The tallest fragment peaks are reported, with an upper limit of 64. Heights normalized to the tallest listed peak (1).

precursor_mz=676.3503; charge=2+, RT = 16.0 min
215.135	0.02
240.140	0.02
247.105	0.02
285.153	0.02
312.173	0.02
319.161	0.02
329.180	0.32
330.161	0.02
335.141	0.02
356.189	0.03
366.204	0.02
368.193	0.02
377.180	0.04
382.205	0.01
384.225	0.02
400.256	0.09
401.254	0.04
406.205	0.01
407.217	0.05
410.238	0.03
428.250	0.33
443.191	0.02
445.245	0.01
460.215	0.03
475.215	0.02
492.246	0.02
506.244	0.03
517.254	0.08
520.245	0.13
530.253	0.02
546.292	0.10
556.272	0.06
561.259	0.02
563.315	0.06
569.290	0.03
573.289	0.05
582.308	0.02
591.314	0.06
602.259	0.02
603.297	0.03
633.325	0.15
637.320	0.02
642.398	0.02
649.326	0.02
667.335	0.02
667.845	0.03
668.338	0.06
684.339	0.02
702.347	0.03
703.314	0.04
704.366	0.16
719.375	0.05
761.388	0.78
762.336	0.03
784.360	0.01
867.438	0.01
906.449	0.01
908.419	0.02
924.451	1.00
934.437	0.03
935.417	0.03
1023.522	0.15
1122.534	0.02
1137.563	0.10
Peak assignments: {"b3": 329.180, "int. GALN": 356.189, "int. NVY": 377.180, "a4": 400.256, "y4": 406.205, "b4-H2O": 410.238, "b4": 428.250, "y5": 520.245, "a5": 563.315, "y11++": 569.290, "b5": 591.314, "y6": 633.325, "precursor-H2O++": 667.335, "precursor-NH3++": 667.845, "b7-NH3": 702.347, "y7": 704.366, "b7": 719.375, "y8": 761.388, "y9-H2O": 906.449, "y9": 924.451, "y10": 1023.522, "y11": 1137.563}
Likeliest peptide: TLNVYGALNSSGR
Match probability: 99%
Mods: none
Elemental formula: C57H94N18O20
Theoretical neutral mass: 1350.6892 Da
Mass error: -2.3 ppm
Bonds covered: 8 of 12
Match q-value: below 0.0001
Organism: Akkermansia muciniphila
Precursor neutral mass: 1350.686 Da

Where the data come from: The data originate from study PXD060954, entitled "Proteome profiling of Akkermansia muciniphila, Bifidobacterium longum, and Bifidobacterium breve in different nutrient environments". The sample derives from Akkermansia muciniphila ATCC BAA-835. Proteolysis: trypsin. MS/MS acquired on timsTOF Pro.